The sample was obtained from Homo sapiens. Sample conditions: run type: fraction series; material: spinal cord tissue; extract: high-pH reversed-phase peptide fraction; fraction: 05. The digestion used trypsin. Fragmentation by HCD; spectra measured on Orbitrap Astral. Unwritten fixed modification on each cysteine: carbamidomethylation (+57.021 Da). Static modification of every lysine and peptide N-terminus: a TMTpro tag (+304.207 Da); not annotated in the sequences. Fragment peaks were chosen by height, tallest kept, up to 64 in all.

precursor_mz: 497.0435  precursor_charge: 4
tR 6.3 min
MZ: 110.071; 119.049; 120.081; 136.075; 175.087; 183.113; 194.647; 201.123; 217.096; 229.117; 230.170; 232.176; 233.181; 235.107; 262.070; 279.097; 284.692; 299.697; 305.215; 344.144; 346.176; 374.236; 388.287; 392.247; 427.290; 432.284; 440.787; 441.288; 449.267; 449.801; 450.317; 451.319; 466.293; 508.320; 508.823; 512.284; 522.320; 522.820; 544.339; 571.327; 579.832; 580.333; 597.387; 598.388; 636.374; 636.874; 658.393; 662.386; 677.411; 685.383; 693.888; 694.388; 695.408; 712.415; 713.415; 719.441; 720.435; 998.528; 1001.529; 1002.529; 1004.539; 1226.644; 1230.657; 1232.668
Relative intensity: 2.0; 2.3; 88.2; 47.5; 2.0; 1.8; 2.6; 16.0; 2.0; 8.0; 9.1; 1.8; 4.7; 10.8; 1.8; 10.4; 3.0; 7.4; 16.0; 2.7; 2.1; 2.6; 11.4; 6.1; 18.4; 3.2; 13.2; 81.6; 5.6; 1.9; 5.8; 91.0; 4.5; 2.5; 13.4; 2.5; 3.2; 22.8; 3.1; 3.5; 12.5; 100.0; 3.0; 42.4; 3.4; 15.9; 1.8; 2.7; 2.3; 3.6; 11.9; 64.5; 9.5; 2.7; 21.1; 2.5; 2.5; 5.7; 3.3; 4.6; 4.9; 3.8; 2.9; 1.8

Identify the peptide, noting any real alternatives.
{"SGKYDLDFK": "99%"}

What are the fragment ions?
580.333 (b5++), 451.319 (y1), 120.081 (imm F), 441.288 (b3++), 694.388 (b7++), 136.075 (imm Y), 598.388 (y2), 522.820 (b4++), 713.415 (y3), 305.215 (whole tag), 201.123 (int DL-CO), 636.874 (b6++), 279.097 (int YD), 695.408 (y3-H2O), 229.117 (int DL), 299.697 (y2++), 392.247 (b1), 449.267 (b2), 685.383 (b7-H2O++), 571.327 (b5-H2O++), 432.284 (b3-H2O++), 344.144 (int DLD), 662.386 (prec+++)

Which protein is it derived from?
Alpha-enolase (ENO1, P06733), residues 254 to 262.

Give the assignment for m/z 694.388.
m/z 694.388 is due to b7++, that is, the first 7 residues (SGKYDLD), charge 2+.

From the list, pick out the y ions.
y1, y2 and y3.